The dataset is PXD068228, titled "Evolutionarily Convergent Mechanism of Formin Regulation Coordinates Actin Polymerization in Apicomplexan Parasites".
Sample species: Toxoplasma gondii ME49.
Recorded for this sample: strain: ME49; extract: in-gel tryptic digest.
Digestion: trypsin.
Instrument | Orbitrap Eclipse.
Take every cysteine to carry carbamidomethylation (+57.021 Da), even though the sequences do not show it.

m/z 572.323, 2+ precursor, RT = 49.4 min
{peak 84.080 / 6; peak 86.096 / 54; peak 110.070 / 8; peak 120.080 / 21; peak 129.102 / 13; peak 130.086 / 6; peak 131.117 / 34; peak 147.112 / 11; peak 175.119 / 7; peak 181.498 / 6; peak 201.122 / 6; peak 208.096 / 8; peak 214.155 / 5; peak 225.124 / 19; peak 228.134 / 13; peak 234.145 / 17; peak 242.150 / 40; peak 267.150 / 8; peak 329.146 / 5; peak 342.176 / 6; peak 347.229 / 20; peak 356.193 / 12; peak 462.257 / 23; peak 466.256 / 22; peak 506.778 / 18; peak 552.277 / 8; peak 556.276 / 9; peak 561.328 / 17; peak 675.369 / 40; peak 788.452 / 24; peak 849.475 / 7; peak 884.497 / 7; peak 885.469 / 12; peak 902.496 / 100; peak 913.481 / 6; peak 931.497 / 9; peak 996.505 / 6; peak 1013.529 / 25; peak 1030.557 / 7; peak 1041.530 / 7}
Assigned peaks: y_1 147.112, y_2 234.145, y_3 347.229, y_4 462.257, y_5 561.328, y_6 675.369, y_7 788.452, y_8 902.496, y_9 1030.557, b_2 242.150, b_3 356.193, y_1-18 129.102, y_1-17 130.086, y_8-17 885.469, y_9-17 1013.529, y_9-18^2 506.778, b_2-17 225.124, a_2 214.155, internal LS 201.122, internal NL 228.134, internal NVD 329.146, internal NLN 342.176, K-17 immonium 84.080, L/I immonium 86.096
Candidate: LQNLNVDLSK
Estimated probability: 99%
Other possibilities: nothing close
Mods: none
Taxon: Toxoplasma gondii
Precursor neutral mass: 1142.631 Da